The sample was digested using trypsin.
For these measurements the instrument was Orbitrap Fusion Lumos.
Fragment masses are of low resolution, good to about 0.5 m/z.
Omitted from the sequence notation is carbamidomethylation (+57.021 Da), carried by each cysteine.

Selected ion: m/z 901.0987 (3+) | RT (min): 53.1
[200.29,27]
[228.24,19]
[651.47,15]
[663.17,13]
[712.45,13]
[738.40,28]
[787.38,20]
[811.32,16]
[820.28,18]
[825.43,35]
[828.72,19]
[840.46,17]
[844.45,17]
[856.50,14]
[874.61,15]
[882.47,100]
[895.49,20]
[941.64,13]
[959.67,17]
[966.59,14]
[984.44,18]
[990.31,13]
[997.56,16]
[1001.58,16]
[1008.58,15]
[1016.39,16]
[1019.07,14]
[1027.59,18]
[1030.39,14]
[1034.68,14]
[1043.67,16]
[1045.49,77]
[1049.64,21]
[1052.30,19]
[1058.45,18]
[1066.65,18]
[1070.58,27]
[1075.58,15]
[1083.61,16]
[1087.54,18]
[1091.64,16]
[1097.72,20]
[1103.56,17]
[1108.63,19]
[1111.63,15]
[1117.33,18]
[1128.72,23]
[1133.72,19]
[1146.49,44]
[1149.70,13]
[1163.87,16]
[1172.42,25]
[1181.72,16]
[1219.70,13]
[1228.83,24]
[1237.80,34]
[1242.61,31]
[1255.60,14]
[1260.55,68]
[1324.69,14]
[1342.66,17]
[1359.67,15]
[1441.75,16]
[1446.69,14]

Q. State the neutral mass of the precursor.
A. First m/z − 1.00728, then × 3: 2700.274 Da.

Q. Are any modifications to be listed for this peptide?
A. No, there is none to report.

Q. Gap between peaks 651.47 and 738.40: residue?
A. The peaks are 86.93 apart, matching serine (S) with residue mass 87.03.

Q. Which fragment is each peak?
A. 228.24 (b2) | 651.47 (y6) | 712.45 (b7) | 738.40 (y7) | 825.43 (y8) | 840.46 (b8) | 882.47 (y9) | 1043.67 (y21-H2O^2) | 1045.49 (y10) | 1070.58 (b10) | 1117.33 (y22^2) | 1133.72 (b22^2) | 1146.49 (y11) | 1237.80 (y24^2) | 1242.61 (y12-H2O) | 1260.55 (y12) | 1324.69 (b13-H2O) | 1342.66 (b13 or y13-NH3) | 1359.67 (y13) | 1441.75 (b14) | 1446.69 (y14)

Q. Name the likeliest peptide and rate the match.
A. NILQEGGKMVNASVNTYGSSSQSSSR
Assignment confidence: very strong, 99%

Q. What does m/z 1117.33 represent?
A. m/z 1117.33 = y22^2; the last 22 residues (EGGKMVNASVNTYGSSSQSSSR), charge 2+.

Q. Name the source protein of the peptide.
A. Neuronal tyrosine-phosphorylated phosphoinositide-3-kinase adapter 2 isoform X1 (NYAP2, A0A6J0TME8), residues 473 to 498.

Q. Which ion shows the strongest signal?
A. Ion y9 is the peak at m/z 882.47: the last 9 residues (GSSSQSSSR), charge 1+.